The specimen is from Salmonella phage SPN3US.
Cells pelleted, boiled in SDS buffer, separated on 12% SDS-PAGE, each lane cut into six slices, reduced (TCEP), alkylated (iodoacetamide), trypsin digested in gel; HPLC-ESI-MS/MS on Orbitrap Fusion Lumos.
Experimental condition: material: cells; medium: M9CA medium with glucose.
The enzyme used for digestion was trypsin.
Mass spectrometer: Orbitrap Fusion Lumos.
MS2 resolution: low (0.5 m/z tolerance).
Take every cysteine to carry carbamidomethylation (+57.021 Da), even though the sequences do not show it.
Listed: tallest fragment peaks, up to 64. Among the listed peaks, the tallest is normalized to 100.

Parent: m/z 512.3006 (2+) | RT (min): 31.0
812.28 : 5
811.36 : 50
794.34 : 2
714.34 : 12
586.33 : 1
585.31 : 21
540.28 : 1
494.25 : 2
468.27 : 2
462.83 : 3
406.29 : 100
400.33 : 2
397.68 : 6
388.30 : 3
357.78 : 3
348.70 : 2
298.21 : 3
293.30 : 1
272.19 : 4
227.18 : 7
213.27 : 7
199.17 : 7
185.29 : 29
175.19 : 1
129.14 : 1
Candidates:
  VIPEANKPR (prob. 99%)
PTMs: none
Calculated monoisotopic mass: 1022.5873 Da
Error: -0.6 ppm
Cleavages seen: 7 of 8
Peaks accounted for: [(406.29, "y7 2+"), (811.36, "y7"), (185.29, "a2"), (585.31, "y5"), (714.34, "y6"), (213.27, "b2"), (812.28, "y7 M+1"), (272.19, "y2"), (357.78, "y6 2+"), (462.83, "y8 2+"), (400.33, "y3"), (586.33, "y5 M+1"), (175.19, "y1")]